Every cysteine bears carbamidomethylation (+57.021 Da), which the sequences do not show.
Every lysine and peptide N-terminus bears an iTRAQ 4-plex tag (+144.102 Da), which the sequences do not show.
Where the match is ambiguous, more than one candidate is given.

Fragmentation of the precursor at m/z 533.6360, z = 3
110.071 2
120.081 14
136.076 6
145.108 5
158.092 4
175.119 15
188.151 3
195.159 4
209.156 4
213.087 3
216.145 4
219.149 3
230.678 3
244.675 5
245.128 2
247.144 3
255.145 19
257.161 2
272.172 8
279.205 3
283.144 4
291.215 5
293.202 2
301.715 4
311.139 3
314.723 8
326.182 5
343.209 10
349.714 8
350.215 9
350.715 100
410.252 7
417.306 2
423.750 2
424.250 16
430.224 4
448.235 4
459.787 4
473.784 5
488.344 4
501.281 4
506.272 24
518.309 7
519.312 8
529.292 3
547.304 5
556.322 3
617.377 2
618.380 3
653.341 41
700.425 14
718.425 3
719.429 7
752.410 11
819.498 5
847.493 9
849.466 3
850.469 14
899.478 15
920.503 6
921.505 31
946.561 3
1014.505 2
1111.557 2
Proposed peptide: KAPDFVFYAPR, 99%
Mass error: +0.1 ppm | Intensity explained: 67% | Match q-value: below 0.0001
Matched peaks: 175.119 [y1], 272.172 [y2], 343.209 [y3], 506.272 [y4], 653.341 [y5], 752.410 [y6], 899.478 [y7], 1014.505 [y8], 1111.557 [y9], 417.306 [b1], 209.156 [b1++], 488.344 [b2], 244.675 [b2++], 293.202 [b3++], 700.425 [b4], 350.715 [b4++], 847.493 [b5], 424.250 [b5++], 946.561 [b6], 473.784 [b6++], 158.092 [y1-NH3], 255.145 [y2-NH3], 326.182 [y3-NH3], 245.128 [y4-NH3++], 819.498 [a5], 213.087 [int(PD)], 219.149 [int(FV-CO)], 247.144 [int(FV)], 283.144 [int(FY-CO)], 311.139 [int(FY)], 120.081 [immonium F], 136.076 [immonium Y], 145.108 [tag ion]

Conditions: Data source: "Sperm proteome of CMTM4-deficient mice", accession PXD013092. Sampled organism(s): Mus musculus. Conditions of this sample: material: sperm; itraq mix: Cmtm4 knockout and wild type. Enzymatic digestion was performed using trypsin. MS instrument: Q Exactive.